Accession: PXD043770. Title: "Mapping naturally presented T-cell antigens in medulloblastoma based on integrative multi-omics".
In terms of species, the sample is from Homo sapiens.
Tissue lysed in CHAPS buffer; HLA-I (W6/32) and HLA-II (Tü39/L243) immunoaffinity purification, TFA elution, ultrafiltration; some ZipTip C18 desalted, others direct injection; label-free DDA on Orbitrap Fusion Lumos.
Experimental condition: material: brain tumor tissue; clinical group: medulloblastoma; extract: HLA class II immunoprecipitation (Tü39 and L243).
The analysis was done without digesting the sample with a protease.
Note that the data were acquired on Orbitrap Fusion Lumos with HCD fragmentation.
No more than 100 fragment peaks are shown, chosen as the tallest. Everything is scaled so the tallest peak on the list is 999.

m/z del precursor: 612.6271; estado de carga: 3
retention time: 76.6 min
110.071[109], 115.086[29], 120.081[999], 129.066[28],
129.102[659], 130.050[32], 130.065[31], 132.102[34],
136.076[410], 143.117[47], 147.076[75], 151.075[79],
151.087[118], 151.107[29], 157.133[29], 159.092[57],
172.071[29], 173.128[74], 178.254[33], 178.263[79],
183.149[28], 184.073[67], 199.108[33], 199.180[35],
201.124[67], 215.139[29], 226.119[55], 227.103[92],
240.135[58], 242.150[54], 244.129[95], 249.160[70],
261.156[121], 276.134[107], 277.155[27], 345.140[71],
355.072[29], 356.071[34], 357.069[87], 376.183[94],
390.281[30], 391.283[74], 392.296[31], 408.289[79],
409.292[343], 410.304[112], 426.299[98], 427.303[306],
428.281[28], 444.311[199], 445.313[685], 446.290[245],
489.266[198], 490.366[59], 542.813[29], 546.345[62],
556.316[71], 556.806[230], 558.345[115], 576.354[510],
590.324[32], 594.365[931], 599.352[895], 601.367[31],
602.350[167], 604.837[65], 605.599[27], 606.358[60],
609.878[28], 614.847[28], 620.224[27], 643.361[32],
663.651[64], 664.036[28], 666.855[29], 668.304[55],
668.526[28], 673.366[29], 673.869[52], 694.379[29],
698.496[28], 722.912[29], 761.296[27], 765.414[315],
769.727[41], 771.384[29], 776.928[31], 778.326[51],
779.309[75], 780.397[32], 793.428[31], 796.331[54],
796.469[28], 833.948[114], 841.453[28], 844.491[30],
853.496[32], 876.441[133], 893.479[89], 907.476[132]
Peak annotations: 120.08 F immonium, 129.10 y1-H2O, 136.08 Y immonium, 172.07 b2, 244.13 y2-NH3, 261.16 y2, 376.18 y3, 489.27 y4, 602.35 y5, 765.41 y6, 778.33 b8-H2O, 779.31 b8-NH3, 796.33 b8, 876.44 y7-NH3, 893.48 y7
Best candidate: NGGFM[+15.9949]TTAFQYIIDNK, 99%
Modifications: oxidation on M5; Chemical formula: C82H122N20O26S; Calculated monoisotopic mass: 1834.8560 Da; Matched intensity: 30%; Protein's organism: Homo sapiens; Observed mass: 1834.859 Da; Stretches of unproven order: N1-G2, G3-A8, N15-K16